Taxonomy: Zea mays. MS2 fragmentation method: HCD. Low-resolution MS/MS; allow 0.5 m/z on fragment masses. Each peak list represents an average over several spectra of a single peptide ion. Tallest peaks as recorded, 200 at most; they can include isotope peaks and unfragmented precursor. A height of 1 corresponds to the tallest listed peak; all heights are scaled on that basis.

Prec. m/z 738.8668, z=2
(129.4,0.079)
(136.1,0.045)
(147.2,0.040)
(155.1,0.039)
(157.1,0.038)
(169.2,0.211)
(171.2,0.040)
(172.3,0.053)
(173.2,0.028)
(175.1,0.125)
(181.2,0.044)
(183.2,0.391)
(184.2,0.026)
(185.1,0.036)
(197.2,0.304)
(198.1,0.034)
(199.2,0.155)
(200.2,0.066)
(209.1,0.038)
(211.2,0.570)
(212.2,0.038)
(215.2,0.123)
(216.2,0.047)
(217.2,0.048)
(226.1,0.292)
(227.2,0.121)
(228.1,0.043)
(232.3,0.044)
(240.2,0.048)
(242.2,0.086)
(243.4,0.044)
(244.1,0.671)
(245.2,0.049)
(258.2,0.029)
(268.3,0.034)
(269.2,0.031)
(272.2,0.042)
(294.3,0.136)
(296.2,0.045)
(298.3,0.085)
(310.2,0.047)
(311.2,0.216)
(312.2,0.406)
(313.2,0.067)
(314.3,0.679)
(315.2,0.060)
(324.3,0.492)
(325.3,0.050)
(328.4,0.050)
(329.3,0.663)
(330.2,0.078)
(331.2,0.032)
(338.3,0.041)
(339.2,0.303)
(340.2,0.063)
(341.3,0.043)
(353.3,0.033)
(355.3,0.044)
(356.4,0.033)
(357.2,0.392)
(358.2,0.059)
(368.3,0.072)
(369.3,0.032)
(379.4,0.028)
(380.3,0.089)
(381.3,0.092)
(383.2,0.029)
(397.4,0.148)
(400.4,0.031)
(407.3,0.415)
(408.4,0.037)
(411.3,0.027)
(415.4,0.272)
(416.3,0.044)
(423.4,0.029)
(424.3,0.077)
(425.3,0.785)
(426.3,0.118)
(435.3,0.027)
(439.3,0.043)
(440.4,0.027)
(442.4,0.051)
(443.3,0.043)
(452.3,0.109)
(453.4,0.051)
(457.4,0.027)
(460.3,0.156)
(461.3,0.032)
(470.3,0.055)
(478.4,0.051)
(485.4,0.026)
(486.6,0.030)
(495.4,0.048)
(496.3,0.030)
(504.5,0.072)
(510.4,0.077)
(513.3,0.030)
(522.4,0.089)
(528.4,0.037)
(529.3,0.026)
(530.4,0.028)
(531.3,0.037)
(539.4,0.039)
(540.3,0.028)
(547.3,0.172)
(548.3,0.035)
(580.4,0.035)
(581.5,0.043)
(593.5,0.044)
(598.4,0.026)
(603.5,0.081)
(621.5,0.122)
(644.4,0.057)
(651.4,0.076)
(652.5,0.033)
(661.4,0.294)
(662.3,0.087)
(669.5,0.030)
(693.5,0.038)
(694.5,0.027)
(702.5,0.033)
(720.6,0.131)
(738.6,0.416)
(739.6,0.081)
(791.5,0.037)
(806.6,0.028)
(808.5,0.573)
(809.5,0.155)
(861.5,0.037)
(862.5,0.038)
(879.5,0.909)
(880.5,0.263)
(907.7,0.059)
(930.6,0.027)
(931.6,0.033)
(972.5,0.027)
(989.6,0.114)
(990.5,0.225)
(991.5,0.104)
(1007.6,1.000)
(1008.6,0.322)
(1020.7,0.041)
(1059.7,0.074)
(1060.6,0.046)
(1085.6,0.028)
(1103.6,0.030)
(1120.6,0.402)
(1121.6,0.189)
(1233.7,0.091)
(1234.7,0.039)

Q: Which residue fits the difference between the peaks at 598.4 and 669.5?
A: Spacing 71.1 -> alanine (A), residue mass 71.0.

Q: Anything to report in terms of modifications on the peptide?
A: The answer is no.

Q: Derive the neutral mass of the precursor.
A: It is 1475.719 Da, since (m/z − 1.00728) × 2 gives that value.

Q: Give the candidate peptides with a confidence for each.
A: ENLLQAFNSMPGR
Match confidence: 99%

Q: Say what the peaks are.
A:
1007.6  y9
879.5  y8
244.1  b2
329.3  y3 or a3
808.5  y7
312.2  y3-NH3
1120.6  y10
357.2  b3
1008.6  y9 iso1
339.2  b3-H2O
661.4  y6
226.1  b2-H2O
880.5  y8 iso1
990.5  y9-NH3
311.2  y3-H2O
1121.6  y10 iso1
547.3  y5
460.3  y4
809.5  y7 iso1
175.1  y1
215.2  y2-NH3
989.6  y9-H2O or a9
452.3  b4-H2O
991.5  y9-NH3 iso1
1233.7  y11
662.3  y6 iso1
651.4  b6-H2O
358.2  b3 iso1
470.3  b4
232.3  y2
581.5  b5-NH3
1234.7  y11 iso1
862.5  y8-NH3
861.5  y8-H2O
548.3  y5 iso1
580.4  b5-H2O
461.3  y4 iso1
669.5  b6
1103.6  y10-NH3
930.6  b8
598.4  b5